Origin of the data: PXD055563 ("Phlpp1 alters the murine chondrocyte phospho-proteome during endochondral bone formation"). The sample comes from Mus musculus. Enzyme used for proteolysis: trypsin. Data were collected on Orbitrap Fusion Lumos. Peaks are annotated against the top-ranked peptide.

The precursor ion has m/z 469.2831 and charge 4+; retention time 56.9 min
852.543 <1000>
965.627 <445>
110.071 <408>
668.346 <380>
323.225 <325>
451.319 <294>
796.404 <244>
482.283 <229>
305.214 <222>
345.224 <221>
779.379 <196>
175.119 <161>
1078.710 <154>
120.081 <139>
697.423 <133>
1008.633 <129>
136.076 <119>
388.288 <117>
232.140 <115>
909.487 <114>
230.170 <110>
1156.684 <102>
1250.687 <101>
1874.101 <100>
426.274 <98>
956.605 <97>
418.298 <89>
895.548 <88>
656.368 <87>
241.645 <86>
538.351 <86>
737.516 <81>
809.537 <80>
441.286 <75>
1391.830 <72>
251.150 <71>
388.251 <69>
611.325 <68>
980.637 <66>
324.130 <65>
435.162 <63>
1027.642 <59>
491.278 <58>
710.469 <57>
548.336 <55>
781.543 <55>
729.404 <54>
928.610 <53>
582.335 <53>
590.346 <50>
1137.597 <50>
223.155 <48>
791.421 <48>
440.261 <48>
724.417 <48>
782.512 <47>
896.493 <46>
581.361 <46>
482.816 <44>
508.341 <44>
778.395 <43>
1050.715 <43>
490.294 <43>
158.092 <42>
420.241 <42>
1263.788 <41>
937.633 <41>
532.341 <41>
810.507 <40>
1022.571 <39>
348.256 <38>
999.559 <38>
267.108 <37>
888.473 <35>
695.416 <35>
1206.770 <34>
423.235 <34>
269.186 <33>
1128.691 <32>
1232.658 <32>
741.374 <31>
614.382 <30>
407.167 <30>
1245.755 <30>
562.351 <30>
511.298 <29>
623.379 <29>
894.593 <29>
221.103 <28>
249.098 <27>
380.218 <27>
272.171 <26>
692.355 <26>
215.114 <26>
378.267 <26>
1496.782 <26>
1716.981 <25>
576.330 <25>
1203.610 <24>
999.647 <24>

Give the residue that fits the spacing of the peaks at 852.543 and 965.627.
Measured gap 113.084 versus residue mass 113.084: a match to leucine or isoleucine (L/I).

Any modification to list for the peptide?
Yes; a TMTpro tag on the N-terminus and a TMTpro tag on K1.

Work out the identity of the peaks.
{"y1 +R": 175.12, "y2 +G": 232.14, "y3 +L": 345.22, "y4 +H": 482.28, "y4^2+": 241.65, "y5 +E": 611.33, "y6 +G": 668.35, "y7 +Q": 796.40, "y8 +I": 909.49, "y9 +I": 1022.57, "y10 +D": 1137.60, "b1 +[TMTpro]-K[TMTpro]": 737.52, "b2 +D": 852.54, "b3 +I": 965.63, "b4 +I": 1078.71, "b5 +Q": 1206.77, "b6 +G": 1263.79, "b9^3+ +EHL": 548.34, "y1-NH3": 158.09, "y2-NH3": 215.11, "y7-H2O": 778.40, "y7-NH3": 779.38, "a3": 937.63, "a4": 1050.72, "p": 1874.10, "internal HL-CO": 223.16, "internal EH-H2O": 249.10, "internal HL": 251.15, "internal EH": 267.11, "internal GEH": 324.13, "immonium H": 110.07, "tag ion": 305.21}

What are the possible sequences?
  [TMTpro]-K[TMTpro]DIIQGEHLGR | very strong